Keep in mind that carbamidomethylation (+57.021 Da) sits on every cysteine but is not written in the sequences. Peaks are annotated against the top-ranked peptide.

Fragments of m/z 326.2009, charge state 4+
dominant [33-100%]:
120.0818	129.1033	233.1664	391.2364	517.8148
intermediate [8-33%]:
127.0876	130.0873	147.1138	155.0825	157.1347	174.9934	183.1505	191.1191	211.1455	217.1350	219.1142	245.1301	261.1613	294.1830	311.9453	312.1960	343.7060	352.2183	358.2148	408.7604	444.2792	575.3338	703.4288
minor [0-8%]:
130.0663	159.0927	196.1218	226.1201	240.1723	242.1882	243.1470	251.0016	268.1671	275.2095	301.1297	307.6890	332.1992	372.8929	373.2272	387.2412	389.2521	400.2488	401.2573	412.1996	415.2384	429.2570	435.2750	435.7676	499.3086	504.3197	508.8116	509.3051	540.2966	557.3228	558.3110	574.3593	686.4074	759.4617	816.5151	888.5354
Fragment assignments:
147.1138,y1+
275.2095,y2+
389.2521,y3+
575.3338,y4+
703.4288,y5+
352.2183,y5++
816.5151,y6+
408.7604,y6++
444.2792,y7++
517.8148,y8++
574.3593,y9++
311.9453,y10++++
155.0825,b2+
268.1671,b3+
415.2384,b4+
129.1033,y1-H2O+
130.0873,y1-NH3+
557.3228,y4-H2O+
558.3110,y4-NH3+
686.4074,y5-NH3+
343.7060,y5-NH3++
400.2488,y6-NH3++
435.7676,y7-NH3++
509.3051,y8-NH3++
127.0876,a2+
240.1723,a3+
387.2412,a4+
183.1505,int PI-CO
191.1191,int FA-CO
211.1455,int PI
219.1142,int FA
233.1664,int IF-CO
242.1882,int LK
243.1470,int NK
261.1613,int IF
301.1297,int WN
332.1992,int IFA
358.2148,int PIF
499.3086,int ALKW
120.0818,Imm-F
159.0927,Imm-W
312.1960,y10++++ isotope
Best match: GPIFALKWNKK, probability 99%
Modifications: none; Formula: C64H100N16O13; Error: +6.8 ppm; Matched intensity: 76%; Bond coverage: 10 of 10; Observed mass: 1300.774 Da; Order not fixed by the main ion series: none

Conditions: Organism(s): Homo sapiens. Enzyme used for proteolysis: trypsin. Fragmentation used: HCD.